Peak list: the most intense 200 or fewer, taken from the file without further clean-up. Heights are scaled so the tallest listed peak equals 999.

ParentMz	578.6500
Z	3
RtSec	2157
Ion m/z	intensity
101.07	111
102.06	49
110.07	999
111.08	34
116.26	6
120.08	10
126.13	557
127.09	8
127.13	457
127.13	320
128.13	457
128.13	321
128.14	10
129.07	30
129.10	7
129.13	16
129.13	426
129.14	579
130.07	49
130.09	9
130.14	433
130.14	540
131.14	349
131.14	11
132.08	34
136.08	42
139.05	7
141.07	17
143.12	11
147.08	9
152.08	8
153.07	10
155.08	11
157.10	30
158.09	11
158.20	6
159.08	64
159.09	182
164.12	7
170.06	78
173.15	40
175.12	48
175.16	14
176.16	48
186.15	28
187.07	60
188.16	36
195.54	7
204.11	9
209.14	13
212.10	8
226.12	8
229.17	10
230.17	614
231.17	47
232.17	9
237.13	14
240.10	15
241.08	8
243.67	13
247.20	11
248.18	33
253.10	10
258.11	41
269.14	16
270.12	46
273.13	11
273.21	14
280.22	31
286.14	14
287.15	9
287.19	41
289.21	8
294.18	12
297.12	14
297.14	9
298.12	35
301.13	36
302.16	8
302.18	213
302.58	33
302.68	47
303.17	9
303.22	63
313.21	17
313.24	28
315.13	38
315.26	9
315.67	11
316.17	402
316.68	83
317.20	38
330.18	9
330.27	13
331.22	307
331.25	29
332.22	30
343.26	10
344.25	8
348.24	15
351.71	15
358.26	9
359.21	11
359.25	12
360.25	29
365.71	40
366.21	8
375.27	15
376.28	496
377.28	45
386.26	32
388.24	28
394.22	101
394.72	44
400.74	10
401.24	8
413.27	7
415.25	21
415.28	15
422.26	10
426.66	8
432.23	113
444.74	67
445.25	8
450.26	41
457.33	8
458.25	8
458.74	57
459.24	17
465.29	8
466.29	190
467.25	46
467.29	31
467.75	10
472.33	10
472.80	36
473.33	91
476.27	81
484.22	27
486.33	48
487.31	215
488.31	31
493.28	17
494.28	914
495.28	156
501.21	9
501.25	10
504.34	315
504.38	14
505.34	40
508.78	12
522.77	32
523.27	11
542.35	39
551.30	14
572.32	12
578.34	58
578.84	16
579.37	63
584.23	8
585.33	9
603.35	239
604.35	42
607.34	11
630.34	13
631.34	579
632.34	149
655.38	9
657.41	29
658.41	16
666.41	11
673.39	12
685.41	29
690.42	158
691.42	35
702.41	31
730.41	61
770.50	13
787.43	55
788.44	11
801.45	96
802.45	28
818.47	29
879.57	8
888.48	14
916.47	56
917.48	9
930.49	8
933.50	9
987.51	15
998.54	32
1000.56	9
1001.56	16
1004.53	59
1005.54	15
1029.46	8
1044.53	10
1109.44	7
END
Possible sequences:
1. [TMT6plex]-TYHVGEQWQK[TMT6plex]: probable
Formula: C74[13C]8H122N18[15N]2O21
Calculated monoisotopic mass: 1732.9302 Da
Matched intensity: 83%
Protein: Fibronectin (Fn1, P11276)
Taxon: Mus musculus
Residues the ladder does not order: none
Peaks accounted for: 101.07 -> Imm-Q; 102.06 -> Imm-E; 110.07 -> Imm-H; 111.08 -> Imm-H iso1; 126.13 -> reporter ion; 127.13 -> reporter ion; 127.13 -> reporter ion; 128.13 -> reporter ion; 128.13 -> reporter ion; 128.14 -> reporter ion; 129.10 -> internal VG-CO; 129.13 -> reporter ion; 129.13 -> reporter ion; 129.14 -> reporter ion; 130.14 -> reporter ion; 130.14 -> reporter ion; 131.14 -> reporter ion; 131.14 -> reporter ion; 136.08 -> Imm-Y; 157.10 -> internal VG; 159.08 -> internal GE-CO; 159.09 -> Imm-W; 187.07 -> internal GE; 209.14 -> internal HV-CO; 230.17 -> cleaved tag; 231.17 -> cleaved tag iso1; 237.13 -> internal HV; 240.10 -> internal EQ-H2O; 258.11 -> internal EQ; 273.13 -> internal YH-CO; 286.14 -> internal VGE; 297.12 -> internal GEQ-H2O; 301.13 -> internal YH; 303.22 -> a1; 315.13 -> internal GEQ; 316.17 -> b3^2; 316.68 -> b3^2 iso1; 331.22 -> b1; 332.22 -> b1 iso1; 358.26 -> y1-H2O; 359.25 -> y1-NH3; 365.71 -> b4^2; 366.21 -> b4^2 iso1; 376.28 -> y1; 377.28 -> y1 iso1; 394.22 -> b5^2; 394.72 -> b5^2 iso1; 458.74 -> b6^2; 459.24 -> b6^2 iso1; 466.29 -> a2; 467.29 -> a2 iso1; 476.27 -> b2-H2O; 486.33 -> y2-H2O; 487.31 -> y2-NH3; 488.31 -> y2-NH3 iso1; 494.28 -> b2; 495.28 -> b2 iso1; 501.21 -> internal GEQW; 504.34 -> y2; 505.34 -> y2 iso1; 522.77 -> b7^2; 523.27 -> b7^2 iso1; 603.35 -> a3; 604.35 -> a3 iso1; 631.34 -> b3; 632.34 -> b3 iso1; 673.39 -> y3-NH3; 690.42 -> y3; 691.42 -> y3 iso1; 702.41 -> a4; 730.41 -> b4; 787.43 -> b5; 801.45 -> y4-NH3; 802.45 -> y4-NH3 iso1; 818.47 -> y4; 888.48 -> a6; 916.47 -> b6; 917.48 -> b6 iso1; 930.49 -> y5-NH3; 987.51 -> y6-NH3; 1004.53 -> y6; 1005.54 -> y6 iso1; 1044.53 -> b7

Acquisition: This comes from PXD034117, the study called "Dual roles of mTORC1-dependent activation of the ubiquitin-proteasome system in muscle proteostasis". Origin (species): Mus musculus. Conditions of this sample: material: skeletal muscle. Protease for the digest: trypsin. Acquisition was done on Q Exactive HF.